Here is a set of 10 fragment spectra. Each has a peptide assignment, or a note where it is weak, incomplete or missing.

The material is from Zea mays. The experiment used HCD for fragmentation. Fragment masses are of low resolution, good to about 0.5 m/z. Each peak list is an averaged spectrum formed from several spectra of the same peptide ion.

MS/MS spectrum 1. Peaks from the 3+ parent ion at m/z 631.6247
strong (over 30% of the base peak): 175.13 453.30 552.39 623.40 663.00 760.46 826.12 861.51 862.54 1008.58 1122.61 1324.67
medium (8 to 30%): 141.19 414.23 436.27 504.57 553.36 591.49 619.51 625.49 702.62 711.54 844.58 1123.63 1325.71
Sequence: IEDPNSDNFTHAVFMR
Reliability: 99%
Modified residues: none
Matched peaks: 175.13 y1, 436.27 y3-17, 453.30 y3, 504.57 y8^2, 552.39 y4, 553.36 y4+i, 619.51 y10^2, 623.40 y5, 663.00 y11^2, 760.46 y6, 826.12 y14^2, 844.58 y7-17, 861.51 y7, 862.54 y7+i, 1008.58 y8, 1122.61 y9, 1123.63 y9+i, 1324.67 y11, 1325.71 y11+i

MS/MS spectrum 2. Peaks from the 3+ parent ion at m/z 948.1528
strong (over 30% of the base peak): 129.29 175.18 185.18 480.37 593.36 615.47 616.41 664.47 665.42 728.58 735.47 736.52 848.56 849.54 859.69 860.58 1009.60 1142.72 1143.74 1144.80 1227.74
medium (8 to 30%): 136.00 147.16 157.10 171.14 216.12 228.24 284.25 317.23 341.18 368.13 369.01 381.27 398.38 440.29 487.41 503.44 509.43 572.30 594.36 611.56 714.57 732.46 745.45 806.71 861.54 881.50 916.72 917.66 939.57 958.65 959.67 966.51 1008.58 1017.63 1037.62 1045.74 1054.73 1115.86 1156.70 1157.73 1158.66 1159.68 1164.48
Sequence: HGSVVLAAIC[+57.0215]SSTN[+0.9840]TSNPSVMIGAGLVAK
Reliability: 50%
Alternatives: HGSVVLAAIC[+57.0215]SSTNTSN[+0.9840]PSVMIGAGLVAK, 50%
The doubt is over which residue is modified.
Matched peaks for the first candidate: 147.16 y1, 317.23 y3, 381.27 b4, 480.37 b5, 487.41 y5, 593.36 b6, 615.47 y7, 616.41 y7+i, 664.47 b7, 665.42 b7+i, 728.58 y8, 735.47 b8, 736.52 b8+i, 848.56 b9, 849.54 b9+i, 859.69 y9, 958.65 y10, 959.67 y10+i, 1008.58 b10, 1045.74 y11, 1054.73 y21^2, 1142.72 y12, 1143.74 y12+i

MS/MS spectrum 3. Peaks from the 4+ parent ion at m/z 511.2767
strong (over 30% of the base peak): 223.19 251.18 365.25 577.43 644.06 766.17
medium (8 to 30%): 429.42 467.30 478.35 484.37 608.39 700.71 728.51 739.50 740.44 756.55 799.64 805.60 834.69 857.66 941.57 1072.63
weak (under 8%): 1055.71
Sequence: FNLHLMVNTDRELLAQK
Reliability: 90%
Modified residues: none
Matched peaks: 429.42 y7^2, 608.39 b5-17, 644.06 y11^2, 700.71 y12-18^2 or y12-17^2, 728.51 a6, 739.50 b6-17, 756.55 b6, 766.17 y13^2, 834.69 y14^2, 857.66 y7, 1055.71 y9-18

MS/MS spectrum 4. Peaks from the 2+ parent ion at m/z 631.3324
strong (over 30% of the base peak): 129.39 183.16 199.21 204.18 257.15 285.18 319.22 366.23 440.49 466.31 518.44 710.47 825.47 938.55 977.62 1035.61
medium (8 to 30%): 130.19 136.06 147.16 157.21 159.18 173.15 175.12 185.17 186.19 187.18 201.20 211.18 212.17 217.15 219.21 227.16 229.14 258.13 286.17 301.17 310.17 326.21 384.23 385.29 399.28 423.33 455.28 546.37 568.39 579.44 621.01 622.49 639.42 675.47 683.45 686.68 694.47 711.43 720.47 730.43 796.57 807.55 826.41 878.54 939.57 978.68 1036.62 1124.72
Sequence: HFVAIDIFN[+0.9840]GK
Reliability: 99%
Modified residues: deamidation on N9
Matched peaks: 147.16 y1, 187.18 y2-17, 204.18 y2, 257.15 a2, 285.18 b2, 301.17 y3-18, 319.22 y3, 366.23 b3-18, 384.23 b3, 455.28 b4, 466.31 y4, 568.39 b5, 579.44 y5, 622.49 prec-18^2, 683.45 b6, 694.47 y6, 796.57 b7, 807.55 y7, 878.54 y8, 977.62 y9, 978.68 y9+i, 1124.72 y10

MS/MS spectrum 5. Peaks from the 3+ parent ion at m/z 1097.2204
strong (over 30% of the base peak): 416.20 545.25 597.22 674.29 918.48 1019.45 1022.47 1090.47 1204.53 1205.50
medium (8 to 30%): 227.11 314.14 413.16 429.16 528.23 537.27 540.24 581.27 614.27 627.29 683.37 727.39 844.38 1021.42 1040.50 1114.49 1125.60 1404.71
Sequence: GQGTGNVLIVTLVDAETESSIN[+0.9840]ATMLEEGLAR
Reliability: 90%
Modified residues: deamidation on N22
Matched peaks: 416.20 y4, 528.23 y5-17, 545.25 y5, 597.22 b7-17, 614.27 b7, 627.29 b13^2, 674.29 y6, 727.39 b8, 918.48 y8, 1019.45 y9, 1022.47 b11-18, 1040.50 b11, 1090.47 y10, 1125.60 y21^2 or a12, 1205.50 y11

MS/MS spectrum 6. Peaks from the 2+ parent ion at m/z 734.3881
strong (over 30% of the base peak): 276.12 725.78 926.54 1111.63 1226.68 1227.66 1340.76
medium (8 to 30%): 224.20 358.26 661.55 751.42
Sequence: KLDSVTSNFISEK
Reliability: 90%
Modified residues: none
Matched peaks: 224.20 b2-18, 276.12 y2, 661.55 b12^2 or y12-18^2, 725.78 prec-18^2, 1111.63 y10, 1226.68 y11, 1227.66 y11+i

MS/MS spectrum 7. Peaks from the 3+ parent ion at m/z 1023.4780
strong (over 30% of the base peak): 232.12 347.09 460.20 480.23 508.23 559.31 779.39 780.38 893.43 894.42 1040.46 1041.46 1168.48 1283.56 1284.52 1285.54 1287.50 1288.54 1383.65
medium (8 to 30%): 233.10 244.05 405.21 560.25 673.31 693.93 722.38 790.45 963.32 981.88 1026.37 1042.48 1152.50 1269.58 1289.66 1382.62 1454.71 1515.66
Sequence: GFGFVTM[+15.9949]SSVEEVEVAVDQFN[+0.9840]GYVLDGR
Reliability: 90%
Alternatives: GFGFVTM[+15.9949]SSVEEVEVAVDQ[+0.9840]FNGYVLDGR, 5%
The doubt is over which residue is modified.
Modified residues: oxidation on M7 and deamidation on N21
Matched peaks for the first candidate: 232.12 y2, 244.05 b3-18, 347.09 y3, 460.20 y4, 508.23 b5, 559.31 y5, 693.93 b13^2, 722.38 y6, 779.39 y7, 894.42 y8, 1041.46 y9, 1042.48 y9+i, 1152.50 y10-17, 1269.58 b12-18, 1284.52 y11, 1285.54 y11+i, 1287.50 b12, 1383.65 y12, 1454.71 y13, 1515.66 b14

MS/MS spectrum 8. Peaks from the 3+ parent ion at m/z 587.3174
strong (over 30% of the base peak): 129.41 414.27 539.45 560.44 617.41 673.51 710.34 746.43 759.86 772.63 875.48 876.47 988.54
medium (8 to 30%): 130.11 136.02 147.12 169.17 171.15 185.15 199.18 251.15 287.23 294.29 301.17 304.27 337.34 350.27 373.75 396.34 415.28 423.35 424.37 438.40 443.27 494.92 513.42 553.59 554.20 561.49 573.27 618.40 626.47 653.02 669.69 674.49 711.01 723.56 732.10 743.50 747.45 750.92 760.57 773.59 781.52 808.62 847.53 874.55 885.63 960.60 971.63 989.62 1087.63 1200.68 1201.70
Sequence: FRPTDEELVLHYLK
Reliability: 99%
Modified residues: none
Matched peaks: 136.02 immonium Y, 147.12 y1, 287.23 b2-17, 304.27 b2, 337.34 y5^2, 373.75 b6^2, 423.35 y3, 424.37 y3+i, 438.40 b7^2, 443.27 y7^2, 494.92 b8^2, 560.44 y4, 561.49 y4+i, 617.41 b5, 618.40 b5+i, 669.69 b11^2, 673.51 y5, 674.49 y5+i, 746.43 b6, 747.45 b6+i, 750.92 b12^2, 772.63 y6, 773.59 y6+i, 875.48 b7, 876.47 b7+i, 885.63 y7, 988.54 b8, 989.62 b8+i, 1087.63 b9, 1200.68 b10, 1201.70 b10+i

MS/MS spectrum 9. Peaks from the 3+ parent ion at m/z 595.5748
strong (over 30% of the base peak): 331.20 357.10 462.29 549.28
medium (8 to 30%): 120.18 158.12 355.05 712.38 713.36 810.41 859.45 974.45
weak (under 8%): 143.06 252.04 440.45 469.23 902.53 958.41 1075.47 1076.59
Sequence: GSS[+79.9663]FNHTDFYSMVGR
Reliability: 50%
Alternatives: GS[+79.9663]SFNHTDFYSMVGR, 45%
The doubt is over which residue is modified.
Matched peaks for the first candidate: 120.18 immonium F, 158.12 y1-17, 331.20 y3, 357.10 b7-98^2, 462.29 y4, 549.28 y5, 712.38 y6, 713.36 y6+i, 859.45 y7, 974.45 y8, 1075.47 y9

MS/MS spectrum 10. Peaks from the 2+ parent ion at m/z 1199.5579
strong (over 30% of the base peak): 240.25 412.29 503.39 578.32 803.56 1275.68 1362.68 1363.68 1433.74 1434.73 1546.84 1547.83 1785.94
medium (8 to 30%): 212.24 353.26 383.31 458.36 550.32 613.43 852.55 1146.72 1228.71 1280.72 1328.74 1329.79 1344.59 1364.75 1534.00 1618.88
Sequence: FYTSNPAALASLDEDYFSSATK
Reliability: 90%
Modified residues: none
Matched peaks: 412.29 b3, 613.43 b5, 803.56 y7, 852.55 b8, 1275.68 y11, 1362.68 y12, 1363.68 y12+i, 1433.74 y13, 1434.73 y13+i, 1546.84 y14, 1547.83 y14+i, 1785.94 y17